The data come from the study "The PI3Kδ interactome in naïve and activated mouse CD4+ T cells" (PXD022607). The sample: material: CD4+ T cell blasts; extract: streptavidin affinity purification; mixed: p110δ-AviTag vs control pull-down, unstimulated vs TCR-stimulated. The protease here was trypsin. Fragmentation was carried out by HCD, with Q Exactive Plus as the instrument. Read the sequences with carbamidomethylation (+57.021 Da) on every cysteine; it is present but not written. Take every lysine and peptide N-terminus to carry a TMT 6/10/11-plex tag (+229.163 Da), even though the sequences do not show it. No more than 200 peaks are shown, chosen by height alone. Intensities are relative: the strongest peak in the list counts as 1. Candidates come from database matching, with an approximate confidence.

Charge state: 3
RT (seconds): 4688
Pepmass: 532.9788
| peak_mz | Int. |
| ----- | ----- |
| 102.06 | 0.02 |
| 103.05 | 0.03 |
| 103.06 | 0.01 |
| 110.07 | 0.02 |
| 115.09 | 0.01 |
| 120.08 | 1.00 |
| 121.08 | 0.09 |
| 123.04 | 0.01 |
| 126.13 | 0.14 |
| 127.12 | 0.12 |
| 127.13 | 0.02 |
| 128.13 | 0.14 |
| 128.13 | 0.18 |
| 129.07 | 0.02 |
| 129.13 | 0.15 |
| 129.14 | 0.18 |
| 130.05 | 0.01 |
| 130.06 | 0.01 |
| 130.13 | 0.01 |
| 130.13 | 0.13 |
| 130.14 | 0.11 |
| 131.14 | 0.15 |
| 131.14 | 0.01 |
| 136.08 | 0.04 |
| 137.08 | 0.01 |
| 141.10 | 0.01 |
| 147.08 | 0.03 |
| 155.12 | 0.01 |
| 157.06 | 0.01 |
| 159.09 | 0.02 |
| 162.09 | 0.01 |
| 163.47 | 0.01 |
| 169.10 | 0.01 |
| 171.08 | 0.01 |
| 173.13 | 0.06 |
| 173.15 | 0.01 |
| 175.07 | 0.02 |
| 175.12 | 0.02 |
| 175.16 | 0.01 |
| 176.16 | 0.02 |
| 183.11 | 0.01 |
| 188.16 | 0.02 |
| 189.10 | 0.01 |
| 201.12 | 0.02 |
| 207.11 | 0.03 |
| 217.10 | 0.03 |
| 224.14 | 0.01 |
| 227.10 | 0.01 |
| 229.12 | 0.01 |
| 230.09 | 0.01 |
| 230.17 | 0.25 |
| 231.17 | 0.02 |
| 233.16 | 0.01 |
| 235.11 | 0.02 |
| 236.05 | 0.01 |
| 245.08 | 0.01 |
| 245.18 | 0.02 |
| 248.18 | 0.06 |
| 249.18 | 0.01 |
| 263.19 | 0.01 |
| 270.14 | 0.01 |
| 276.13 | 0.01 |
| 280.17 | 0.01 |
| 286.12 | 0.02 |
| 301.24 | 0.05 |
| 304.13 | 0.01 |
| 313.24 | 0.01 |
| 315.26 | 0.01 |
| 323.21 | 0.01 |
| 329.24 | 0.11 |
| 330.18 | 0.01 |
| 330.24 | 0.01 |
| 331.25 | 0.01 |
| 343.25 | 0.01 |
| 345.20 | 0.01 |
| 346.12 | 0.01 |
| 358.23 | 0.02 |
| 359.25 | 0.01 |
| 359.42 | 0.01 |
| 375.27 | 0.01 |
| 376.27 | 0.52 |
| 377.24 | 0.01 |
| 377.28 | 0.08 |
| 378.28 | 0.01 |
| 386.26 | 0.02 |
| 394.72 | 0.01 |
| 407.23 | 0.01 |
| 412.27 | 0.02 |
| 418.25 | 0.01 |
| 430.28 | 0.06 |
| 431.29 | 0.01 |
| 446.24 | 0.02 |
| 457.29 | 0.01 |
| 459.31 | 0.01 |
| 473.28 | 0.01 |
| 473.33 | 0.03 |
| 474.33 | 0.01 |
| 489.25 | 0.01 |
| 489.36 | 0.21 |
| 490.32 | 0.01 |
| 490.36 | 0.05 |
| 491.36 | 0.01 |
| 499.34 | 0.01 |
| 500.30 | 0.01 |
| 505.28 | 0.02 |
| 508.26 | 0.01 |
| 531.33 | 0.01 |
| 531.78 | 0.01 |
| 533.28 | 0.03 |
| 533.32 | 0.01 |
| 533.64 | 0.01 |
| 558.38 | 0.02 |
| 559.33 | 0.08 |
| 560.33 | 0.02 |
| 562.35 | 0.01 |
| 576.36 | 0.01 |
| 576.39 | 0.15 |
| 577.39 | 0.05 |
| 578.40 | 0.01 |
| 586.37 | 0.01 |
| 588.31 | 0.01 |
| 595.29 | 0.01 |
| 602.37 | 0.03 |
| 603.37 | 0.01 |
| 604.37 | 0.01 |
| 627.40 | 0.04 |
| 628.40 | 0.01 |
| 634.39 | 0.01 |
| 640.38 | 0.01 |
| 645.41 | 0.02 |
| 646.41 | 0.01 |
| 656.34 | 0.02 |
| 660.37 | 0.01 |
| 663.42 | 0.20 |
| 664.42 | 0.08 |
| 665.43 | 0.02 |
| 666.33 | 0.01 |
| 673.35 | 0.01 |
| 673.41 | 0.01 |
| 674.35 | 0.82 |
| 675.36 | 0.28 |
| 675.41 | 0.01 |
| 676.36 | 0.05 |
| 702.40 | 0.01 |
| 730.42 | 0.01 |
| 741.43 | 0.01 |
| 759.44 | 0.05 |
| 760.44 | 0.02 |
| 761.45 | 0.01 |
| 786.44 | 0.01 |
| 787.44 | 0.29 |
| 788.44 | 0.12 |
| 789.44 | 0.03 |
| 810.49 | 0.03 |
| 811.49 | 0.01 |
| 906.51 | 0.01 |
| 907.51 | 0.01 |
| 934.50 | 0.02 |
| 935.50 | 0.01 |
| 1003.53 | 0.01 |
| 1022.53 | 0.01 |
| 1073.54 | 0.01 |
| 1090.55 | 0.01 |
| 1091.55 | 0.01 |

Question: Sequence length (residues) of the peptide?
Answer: The peptide has 10 residues.

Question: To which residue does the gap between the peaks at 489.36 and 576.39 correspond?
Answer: Gap 87.03: serine (S), residue mass 87.03.

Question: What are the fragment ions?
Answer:
* 376.27 = y1 +K
* 489.36 = y2 +L
* 245.18 = y2++
* 576.39 = y3 +S
* 663.42 = y4 +S
* 810.49 = y5 +F
* 329.24 = b1 +V
* 430.28 = b2 +T
* 559.33 = b3 +E
* 674.35 = b4 +D
* 787.44 = b5 +L
* 934.50 = b6 +F
* 359.25 = y1-NH3
* 558.38 = y3-H2O
* 645.41 = y4-H2O
* 323.21 = y4-H2O++
* 412.27 = b2-H2O
* 656.34 = b4-H2O
* 1003.53 = b7-H2O
* 1090.55 = b8-H2O
* 301.24 = a1
* 531.33 = a3
* 759.44 = a5
* 906.51 = a6
* 147.08 = int SS-CO
* 157.06 = int SS-H2O
* 173.13 = int SL-CO
* 175.07 = int SS
* 183.11 = int SL-H2O
* 201.12 = int SL
* 207.11 = int FS-CO
* 217.10 = int FS-H2O
* 229.12 = int DL
* 235.11 = int FS
* 245.08 = int ED
* 346.12 = int TED
* 102.06 = E immonium
* 120.08 = F immonium
* 230.17 = intact tag
* 126.13 = reporter ion
* 127.12 = reporter ion
* 127.13 = reporter ion
* 128.13 = reporter ion
* 128.13 = reporter ion
* 129.13 = reporter ion
* 129.14 = reporter ion
* 130.13 = reporter ion
* 130.13 = reporter ion
* 130.14 = reporter ion
* 131.14 = reporter ion
* 131.14 = reporter ion
* 103.06 = E immonium M+1
* 121.08 = F immonium M+1
* 231.17 = intact tag M+1
* 330.24 = b1 M+1
* 377.28 = y1 M+1
* 378.28 = y1 M+2
* 431.29 = b2 M+1
* 490.36 = y2 M+1
* 491.36 = y2 M+2
* 560.33 = b3 M+1
* 577.39 = y3 M+1
* 578.40 = y3 M+2
* 646.41 = y4-H2O M+1
* 664.42 = y4 M+1
* 665.43 = y4 M+2
* 675.36 = b4 M+1
* 676.36 = b4 M+2
* 760.44 = a5 M+1
* 761.45 = a5 M+2
* 788.44 = b5 M+1
* 789.44 = b5 M+2
* 811.49 = y5 M+1
* 907.51 = a6 M+1
* 935.50 = b6 M+1
* 1091.55 = b8-H2O M+1

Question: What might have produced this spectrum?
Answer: VTEDLFSSLK (confidence 0.99)

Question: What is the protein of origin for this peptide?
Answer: Nck-associated protein 1-like (Nckap1l, Q8K1X4), residues 304 to 313.

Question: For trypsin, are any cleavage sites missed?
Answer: None present.